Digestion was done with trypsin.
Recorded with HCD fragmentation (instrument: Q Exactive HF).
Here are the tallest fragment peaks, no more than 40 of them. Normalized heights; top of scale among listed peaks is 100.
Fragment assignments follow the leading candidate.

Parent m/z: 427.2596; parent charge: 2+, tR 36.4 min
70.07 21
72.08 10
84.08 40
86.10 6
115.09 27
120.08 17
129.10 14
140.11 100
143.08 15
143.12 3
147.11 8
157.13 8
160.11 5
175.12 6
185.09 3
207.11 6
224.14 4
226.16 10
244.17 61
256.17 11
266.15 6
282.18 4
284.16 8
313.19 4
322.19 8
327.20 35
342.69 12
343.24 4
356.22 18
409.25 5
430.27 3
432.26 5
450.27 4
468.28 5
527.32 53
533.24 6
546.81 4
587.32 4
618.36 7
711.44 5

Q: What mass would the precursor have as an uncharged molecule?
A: 852.505 Da = 2 × (m/z − 1.00728).

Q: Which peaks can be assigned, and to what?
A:
* 70.07 = imm(P)
* 72.08 = imm(V)
* 84.08 = imm(K-NH3)
* 115.09 = a2
* 129.10 = y1-H2O
* 143.08 = b2
* 147.11 = y1
* 185.09 = int(PS)
* 226.16 = y2-H2O
* 244.17 = y2
* 256.17 = int(AK(prop))
* 266.15 = int(PSV-H2O)
* 282.18 = int(K(prop)P)
* 284.16 = int(PSV)
* 327.20 = b3
* 343.24 = y3
* 356.22 = y6²⁺
* 430.27 = y4
* 468.28 = int(K(prop)PSV)
* 527.32 = y5
* 711.44 = y6

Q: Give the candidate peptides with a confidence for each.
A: AAK(prop)PSVPK
Posterior probability: 0.90